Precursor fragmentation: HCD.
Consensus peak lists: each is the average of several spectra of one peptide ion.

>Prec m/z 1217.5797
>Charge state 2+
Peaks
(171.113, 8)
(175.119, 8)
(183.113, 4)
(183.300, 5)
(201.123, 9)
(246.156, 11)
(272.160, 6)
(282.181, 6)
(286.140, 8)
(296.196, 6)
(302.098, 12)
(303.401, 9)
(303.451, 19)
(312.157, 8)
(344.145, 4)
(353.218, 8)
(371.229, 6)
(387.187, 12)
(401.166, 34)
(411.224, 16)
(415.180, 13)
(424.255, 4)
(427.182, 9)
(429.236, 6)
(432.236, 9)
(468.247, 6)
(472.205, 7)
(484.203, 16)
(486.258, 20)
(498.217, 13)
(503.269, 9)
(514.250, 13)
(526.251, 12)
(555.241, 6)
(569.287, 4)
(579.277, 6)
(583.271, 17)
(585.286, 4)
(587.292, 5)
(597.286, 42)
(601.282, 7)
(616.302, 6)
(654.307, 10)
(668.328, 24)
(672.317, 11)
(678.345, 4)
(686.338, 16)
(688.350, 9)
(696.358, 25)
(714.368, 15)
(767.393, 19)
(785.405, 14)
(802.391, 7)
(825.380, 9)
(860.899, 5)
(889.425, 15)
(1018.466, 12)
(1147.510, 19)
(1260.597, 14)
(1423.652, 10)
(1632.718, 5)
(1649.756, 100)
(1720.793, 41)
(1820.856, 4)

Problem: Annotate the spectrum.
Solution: 171.113 -> b2+, 175.119 -> y1+, 183.113 -> internal-TV-H2O, 201.123 -> internal-TV, 246.156 -> y2+, 272.160 -> internal-TVA, 286.140 -> b3+, 302.098 -> internal-ADD, 344.145 -> internal-DDI, 401.166 -> b4+, 415.180 -> internal-ADDI, 429.236 -> internal-DITV, 432.236 -> y3+, 486.258 -> a5+, 503.269 -> y4+, 514.250 -> b5+, 597.286 -> b6-H2O+, 688.350 -> y6+, 696.358 -> b7-H2O+, 714.368 -> b7+, 767.393 -> b8-H2O+, 785.405 -> b8+, 802.391 -> y7+, 825.380 -> y14++, 860.899 -> y15++, 889.425 -> y8+, 1018.466 -> y9+, 1147.510 -> y10+, 1260.597 -> y11+, 1423.652 -> y12+, 1649.756 -> y14+, 1720.793 -> y15+

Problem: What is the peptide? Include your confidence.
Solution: VADDITVAPEYLEESNGQAWAR (99%)

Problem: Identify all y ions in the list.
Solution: y1, y2, y3, y4, y6, y7, y8, y9, y10, y11, y12, y14 and y15.